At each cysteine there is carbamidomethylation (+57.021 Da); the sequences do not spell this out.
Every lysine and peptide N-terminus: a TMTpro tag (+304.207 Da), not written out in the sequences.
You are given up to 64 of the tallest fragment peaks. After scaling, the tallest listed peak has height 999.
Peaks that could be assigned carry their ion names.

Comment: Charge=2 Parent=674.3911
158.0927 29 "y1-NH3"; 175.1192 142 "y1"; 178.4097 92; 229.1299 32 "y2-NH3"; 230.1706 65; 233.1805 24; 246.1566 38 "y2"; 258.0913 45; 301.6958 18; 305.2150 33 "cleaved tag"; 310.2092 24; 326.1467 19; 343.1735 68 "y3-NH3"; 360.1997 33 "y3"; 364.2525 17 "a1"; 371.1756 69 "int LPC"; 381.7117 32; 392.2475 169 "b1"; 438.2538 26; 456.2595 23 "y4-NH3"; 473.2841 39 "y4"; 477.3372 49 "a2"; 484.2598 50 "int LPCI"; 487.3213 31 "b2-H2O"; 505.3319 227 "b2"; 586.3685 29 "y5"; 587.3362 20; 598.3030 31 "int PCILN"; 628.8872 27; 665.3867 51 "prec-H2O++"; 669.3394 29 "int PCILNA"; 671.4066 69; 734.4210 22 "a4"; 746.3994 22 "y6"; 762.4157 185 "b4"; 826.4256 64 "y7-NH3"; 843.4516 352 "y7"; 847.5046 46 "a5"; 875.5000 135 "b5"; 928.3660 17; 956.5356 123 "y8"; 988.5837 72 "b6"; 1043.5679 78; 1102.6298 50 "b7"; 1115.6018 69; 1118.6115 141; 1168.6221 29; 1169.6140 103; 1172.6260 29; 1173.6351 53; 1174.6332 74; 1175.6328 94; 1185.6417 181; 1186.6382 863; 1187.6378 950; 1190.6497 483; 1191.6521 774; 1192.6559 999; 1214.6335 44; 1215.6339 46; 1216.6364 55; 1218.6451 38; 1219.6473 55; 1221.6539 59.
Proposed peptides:
1. SLPCILNAR: high
Modified residues: only the fixed ones | Chemical formula: C52[13C]7H103N15[15N]2O16S | Theoretical neutral mass: 1346.7665 Da | Explained intensity: 28% | Bond coverage: 8 of 8 | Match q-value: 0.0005 | Protein's organism: Homo sapiens | Observed mass: 1346.768 Da | Peptide ends: one end was not made by the enzyme

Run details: The sample originates from Homo sapiens. The sample: strain: HCT116; material: cell lysate; extract: soluble fraction after 48-58 °C heat gradient; multiplexed treatments: water control, O-acetyl-ADP-ribose, ADP-ribose, nicotinamide, NAD, AMP (1 mM each). The proteins were cleaved with trypsin. The mass spectrometer used was Orbitrap Fusion Lumos, with HCD as the fragmentation method.